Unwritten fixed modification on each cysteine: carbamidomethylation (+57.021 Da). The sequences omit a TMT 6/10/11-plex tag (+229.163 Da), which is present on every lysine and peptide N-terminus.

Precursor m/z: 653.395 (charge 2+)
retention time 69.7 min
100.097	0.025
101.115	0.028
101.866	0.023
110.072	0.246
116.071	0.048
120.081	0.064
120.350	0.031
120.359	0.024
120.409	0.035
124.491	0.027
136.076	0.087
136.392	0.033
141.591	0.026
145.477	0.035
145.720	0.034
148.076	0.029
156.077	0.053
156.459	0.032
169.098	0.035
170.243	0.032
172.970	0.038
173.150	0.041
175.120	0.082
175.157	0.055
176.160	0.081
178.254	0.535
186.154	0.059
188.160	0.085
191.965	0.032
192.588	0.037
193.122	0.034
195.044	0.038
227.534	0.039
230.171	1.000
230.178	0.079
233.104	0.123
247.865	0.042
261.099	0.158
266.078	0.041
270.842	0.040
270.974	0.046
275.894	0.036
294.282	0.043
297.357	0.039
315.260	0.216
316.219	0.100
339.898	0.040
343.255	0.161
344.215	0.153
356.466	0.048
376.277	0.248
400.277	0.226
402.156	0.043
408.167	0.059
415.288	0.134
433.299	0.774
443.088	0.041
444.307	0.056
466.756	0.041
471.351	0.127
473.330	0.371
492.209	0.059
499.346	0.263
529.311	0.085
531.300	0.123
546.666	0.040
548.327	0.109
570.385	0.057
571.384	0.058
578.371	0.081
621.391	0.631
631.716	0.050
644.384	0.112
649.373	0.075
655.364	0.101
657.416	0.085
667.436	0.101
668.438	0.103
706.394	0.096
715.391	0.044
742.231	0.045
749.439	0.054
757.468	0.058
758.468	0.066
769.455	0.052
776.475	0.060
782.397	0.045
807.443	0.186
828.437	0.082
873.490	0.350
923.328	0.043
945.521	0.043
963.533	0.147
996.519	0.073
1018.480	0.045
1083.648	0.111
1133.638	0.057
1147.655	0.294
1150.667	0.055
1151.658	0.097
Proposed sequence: IGVTGTN(deam)GK
Reliability: 99%
Modified residues: deamidation on N7 | Formula: C51[13C]8H102N12[15N]2O18 | Matched intensity: 42% | Backbone bonds with an ion: 8 of 8 | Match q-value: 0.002 | Protein match: UDP-N-acetylmuramoylalanine--D-glutamate ligase (murD, B8FT58) | Species: Desulfitobacterium hafniense
What each peak is: 376.277 is y1; 433.299 is y2; 548.327 is y3; 649.373 is y4; 706.394 is y5; 807.443 is y6; 963.533 is y8; 343.255 is b1; 400.277 is b2; 499.346 is b3; 657.416 is b5; 758.468 is b6; 873.490 is b7; 415.288 is y2-H2O; 531.300 is y3-NH3; 945.521 is y8-H2O; 315.260 is a1; 471.351 is a3; 644.384 is precursor-H2O++; 230.171 is tag ion

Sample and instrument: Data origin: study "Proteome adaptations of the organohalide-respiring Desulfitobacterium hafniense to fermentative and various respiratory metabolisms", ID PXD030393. Sample: Desulfitobacterium hafniense DCB-2. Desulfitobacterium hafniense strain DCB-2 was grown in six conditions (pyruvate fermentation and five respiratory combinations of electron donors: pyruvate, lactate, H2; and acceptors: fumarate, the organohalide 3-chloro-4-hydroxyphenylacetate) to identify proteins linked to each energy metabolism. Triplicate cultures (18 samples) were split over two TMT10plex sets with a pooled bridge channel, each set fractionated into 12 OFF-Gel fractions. Cell pellets sonicated, SDS-solubilised, FASP digestion with Lys-C/trypsin, TMT10plex labelling, pooled, OFF-Gel fractionation into 12 fractions; nano RP C18 LC on Orbitrap Fusion Lumos, top-speed DDA with HCD. Enzyme used for proteolysis: trypsin. Instrument: Orbitrap Fusion Lumos, HCD.